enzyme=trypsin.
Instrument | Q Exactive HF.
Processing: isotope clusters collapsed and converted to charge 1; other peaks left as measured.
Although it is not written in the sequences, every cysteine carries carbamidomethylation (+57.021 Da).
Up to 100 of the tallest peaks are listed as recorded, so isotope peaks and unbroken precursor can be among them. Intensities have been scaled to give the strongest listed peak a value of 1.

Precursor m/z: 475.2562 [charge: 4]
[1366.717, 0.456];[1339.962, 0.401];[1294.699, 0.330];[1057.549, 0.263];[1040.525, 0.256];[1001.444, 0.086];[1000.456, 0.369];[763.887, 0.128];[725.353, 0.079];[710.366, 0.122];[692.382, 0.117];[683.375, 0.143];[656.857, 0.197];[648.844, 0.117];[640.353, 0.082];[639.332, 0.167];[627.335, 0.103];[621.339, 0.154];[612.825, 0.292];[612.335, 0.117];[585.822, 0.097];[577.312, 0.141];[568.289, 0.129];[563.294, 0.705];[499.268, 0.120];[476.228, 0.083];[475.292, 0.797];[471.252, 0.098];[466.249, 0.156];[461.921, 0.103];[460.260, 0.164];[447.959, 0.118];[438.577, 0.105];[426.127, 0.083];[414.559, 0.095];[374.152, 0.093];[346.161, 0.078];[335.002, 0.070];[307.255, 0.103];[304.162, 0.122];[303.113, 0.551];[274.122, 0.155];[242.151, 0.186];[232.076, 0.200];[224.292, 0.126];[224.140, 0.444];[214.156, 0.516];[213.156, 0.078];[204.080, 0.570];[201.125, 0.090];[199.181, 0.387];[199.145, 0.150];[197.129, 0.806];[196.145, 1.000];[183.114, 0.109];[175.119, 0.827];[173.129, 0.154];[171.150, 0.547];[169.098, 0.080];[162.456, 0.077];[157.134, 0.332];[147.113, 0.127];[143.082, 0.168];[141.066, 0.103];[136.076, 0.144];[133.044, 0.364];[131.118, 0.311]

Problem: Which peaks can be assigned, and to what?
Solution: 175.119 (y1), 304.162 (y2), 460.260 (y3), 1057.549 (y9), 585.822 (y10 2+), 621.339 (y11 2+), 414.559 (y11 3+), 656.857 (y12 2+), 692.382 (y13 2+), 461.921 (y13 3+), 242.151 (b2), 1040.525 (y9-NH3), 577.312 (y10-NH3 2+), 612.335 (y11-H2O 2+), 612.825 (y11-NH3 2+), 1294.699 (y12-H2O), 1366.717 (y13-NH3), 683.375 (y13-H2O 2+), 224.140 (b2-H2O), 568.289 (b5-H2O), 639.332 (b6-H2O), 710.366 (b7-H2O), 214.156 (a2), 303.113 (int. CAA), 374.152 (int. CAAA), 133.044 (Imm-C(cam))

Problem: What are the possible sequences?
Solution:
1. QLLCAAAIGTRPADRER [secure, 99%]

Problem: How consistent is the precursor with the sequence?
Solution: That is an error of +0.3 ppm, since the calculated m/z is 475.2561.

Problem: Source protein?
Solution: Inosine-5'-monophosphate dehydrogenase (BJF96_g4353, A0A444S9X2), residues 255 to 271.

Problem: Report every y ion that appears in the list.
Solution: y1, y2, y3, y9, y10, y11, y12 and y13.

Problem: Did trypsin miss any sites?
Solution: 1 skipped, after R15.